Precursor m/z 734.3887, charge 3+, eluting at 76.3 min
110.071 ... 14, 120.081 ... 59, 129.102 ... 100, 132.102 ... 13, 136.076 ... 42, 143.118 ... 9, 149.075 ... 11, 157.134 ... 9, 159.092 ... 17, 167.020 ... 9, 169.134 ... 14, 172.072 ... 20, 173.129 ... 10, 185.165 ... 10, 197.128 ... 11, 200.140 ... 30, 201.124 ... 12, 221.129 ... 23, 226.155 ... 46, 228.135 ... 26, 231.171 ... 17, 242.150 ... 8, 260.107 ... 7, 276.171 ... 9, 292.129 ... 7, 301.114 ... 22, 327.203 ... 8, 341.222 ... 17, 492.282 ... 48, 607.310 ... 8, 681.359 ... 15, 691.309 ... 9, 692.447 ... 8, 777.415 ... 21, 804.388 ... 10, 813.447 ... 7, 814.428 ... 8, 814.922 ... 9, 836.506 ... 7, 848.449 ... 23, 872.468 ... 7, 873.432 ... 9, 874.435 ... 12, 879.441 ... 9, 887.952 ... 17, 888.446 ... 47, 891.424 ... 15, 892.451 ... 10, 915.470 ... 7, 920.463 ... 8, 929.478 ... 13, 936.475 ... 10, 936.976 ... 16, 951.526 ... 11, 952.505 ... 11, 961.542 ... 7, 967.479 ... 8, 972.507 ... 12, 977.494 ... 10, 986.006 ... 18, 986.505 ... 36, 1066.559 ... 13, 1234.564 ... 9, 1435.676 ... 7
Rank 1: NGEFKDLSLDDFKGKYLVL
Reliability: confident
Formula: C102H157N23O31; Explained intensity: 28%; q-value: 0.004; From protein: Thioredoxin-dependent peroxide reductase, mitochondrial (PRDX3, P30048); Position in protein: 79-97; Species: Homo sapiens; Measured neutral mass: 2200.144 Da; Order not fixed by the main ion series: N1-G2, F4-K5, L9-D11, F12-K13, G14-L17
Identified fragments:
| m/z | ion |
|---|---|
| 120.081 | imm(F) |
| 132.102 | y1+ |
| 136.076 | imm(Y) |
| 172.072 | b2+ |
| 231.171 | y2+ |
| 301.114 | b3+ |
| 691.309 | b6+ |
| 692.447 | y6+ |
| 804.388 | b7+ |
| 813.447 | y14++ |
| 891.424 | b8+ |
| 920.463 | b16-H2O++ |
| 977.494 | b17-NH3++ |
| 986.006 | b17++ |
| 986.505 | b9-H2O+ |
| 1234.564 | b11+ |

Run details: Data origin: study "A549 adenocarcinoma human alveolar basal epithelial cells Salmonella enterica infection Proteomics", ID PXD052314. Species in the dataset: Escherichia coli and Homo sapiens. Recorded for this sample: strain: A549; material: cells. Enzyme field: none; sample not digested. Spectra from Orbitrap Exploris 480, fragmentation method HCD.